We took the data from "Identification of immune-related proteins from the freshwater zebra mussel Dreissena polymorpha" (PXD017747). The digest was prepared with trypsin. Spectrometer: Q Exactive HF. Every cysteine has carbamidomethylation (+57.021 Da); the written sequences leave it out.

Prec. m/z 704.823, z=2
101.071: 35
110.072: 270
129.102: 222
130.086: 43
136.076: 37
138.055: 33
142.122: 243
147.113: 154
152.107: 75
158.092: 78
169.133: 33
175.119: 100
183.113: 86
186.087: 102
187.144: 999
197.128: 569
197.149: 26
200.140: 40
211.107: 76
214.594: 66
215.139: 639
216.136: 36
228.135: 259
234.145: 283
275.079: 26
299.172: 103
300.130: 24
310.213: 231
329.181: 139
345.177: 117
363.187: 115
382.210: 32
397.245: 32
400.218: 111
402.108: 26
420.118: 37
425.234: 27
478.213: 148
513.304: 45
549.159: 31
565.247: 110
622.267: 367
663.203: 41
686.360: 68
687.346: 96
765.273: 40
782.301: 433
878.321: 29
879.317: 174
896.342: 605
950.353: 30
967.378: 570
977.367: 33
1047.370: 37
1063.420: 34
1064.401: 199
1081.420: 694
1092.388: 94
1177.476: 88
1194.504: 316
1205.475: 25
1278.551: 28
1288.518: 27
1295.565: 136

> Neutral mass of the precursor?
1407.631 Da, from (m/z − 1.00728) × 2.

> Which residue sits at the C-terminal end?
That is lysine (K).

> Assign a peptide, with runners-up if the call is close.
ITLNANCGSDESK
Reliability: 99%
Not ruled out: none found

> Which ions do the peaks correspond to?
- a2, 187.144
- y10, 1081.420
- b2, 215.139
- y8, 896.342
- y9, 967.378
- b2-H2O, 197.128
- y7, 782.301
- y6, 622.267
- y11, 1194.504
- y2, 234.145
- internal LN, 228.135
- b3-H2O, 310.213
- y1-H2O, 129.102
- y10-NH3, 1064.401
- y8-NH3, 879.317
- y1, 147.113
- y4, 478.213
- internal TLN, 329.181
- y12, 1295.565
- y3-H2O, 345.177
- y3, 363.187
- internal TLNA, 400.218
- y5, 565.247
- internal LNA, 299.172
- internal NA, 186.087
- y11-NH3, 1177.476
- internal NA-CO, 158.092
- b5, 513.304
- y1-NH3, 130.086
- y7-NH3, 765.273
- internal LN-CO, 200.140
- internal CGSD, 420.118
- y2-H2O, 216.136
- y10-H2O, 1063.420
- y9-NH3, 950.353
- internal NC, 275.079
- internal NAN, 300.130

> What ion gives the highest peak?
The m/z 187.144 peak is a2, meaning the first 2 residues (IT), charge 1+, minus CO.

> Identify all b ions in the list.
b2 and b5.